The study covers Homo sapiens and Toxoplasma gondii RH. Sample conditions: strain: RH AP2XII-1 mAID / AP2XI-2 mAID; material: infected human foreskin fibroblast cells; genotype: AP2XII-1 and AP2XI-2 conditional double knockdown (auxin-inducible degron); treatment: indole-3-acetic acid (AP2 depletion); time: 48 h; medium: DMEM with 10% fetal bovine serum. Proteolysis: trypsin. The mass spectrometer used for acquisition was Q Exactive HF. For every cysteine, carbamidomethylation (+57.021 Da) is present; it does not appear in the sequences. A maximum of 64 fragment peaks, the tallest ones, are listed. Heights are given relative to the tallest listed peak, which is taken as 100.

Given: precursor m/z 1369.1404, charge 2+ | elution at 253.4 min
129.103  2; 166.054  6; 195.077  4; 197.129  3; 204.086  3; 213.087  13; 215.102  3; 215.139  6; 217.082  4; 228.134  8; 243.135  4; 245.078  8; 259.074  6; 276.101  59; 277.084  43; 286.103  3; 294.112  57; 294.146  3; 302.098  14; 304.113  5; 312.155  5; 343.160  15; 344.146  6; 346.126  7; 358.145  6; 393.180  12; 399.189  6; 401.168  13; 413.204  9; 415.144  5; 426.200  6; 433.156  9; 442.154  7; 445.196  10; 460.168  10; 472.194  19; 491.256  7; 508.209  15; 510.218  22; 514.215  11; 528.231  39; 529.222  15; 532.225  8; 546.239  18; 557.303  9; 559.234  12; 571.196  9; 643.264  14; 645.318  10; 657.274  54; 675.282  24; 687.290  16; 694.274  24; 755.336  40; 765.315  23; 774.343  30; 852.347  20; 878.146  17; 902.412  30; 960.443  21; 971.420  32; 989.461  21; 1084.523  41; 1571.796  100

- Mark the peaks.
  {"166.054": "y1", "294.112": "y2", "393.180": "y3", "508.209": "y4", "694.274": "y6", "765.315": "y7", "852.347": "y8", "243.135": "b2", "546.239": "b5", "675.282": "b6", "774.343": "b7", "902.412": "b8", "989.461": "b9", "1571.796": "b14", "276.101": "y2-H2O", "277.084": "y2-NH3", "312.155": "b3-H2O", "413.204": "b4-H2O", "528.231": "b5-H2O", "657.274": "b6-H2O", "971.420": "b9-H2O", "1084.523": "b10-H2O", "215.139": "a2", "215.102": "DV internal", "217.082": "TD internal", "228.134": "VQ internal", "245.078": "DE internal", "286.103": "STD-H2O internal", "302.098": "GED internal", "304.113": "STD internal", "343.160": "DVQ internal", "344.146": "DEV internal", "346.126": "TDE internal", "401.168": "GEDV internal", "433.156": "STDE internal", "445.196": "TDEV internal"}

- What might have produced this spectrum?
  ELSTDEVQSLLDKLNAESAGEDVQM(+15.99)
Confidence in the match: 99%

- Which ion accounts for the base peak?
  mz=1571.796; ion=b14; description=the first 14 residues (ELSTDEVQSLLDKL), charge 1+

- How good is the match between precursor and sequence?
  Error +0.5 ppm vs. calculated m/z 1369.1397.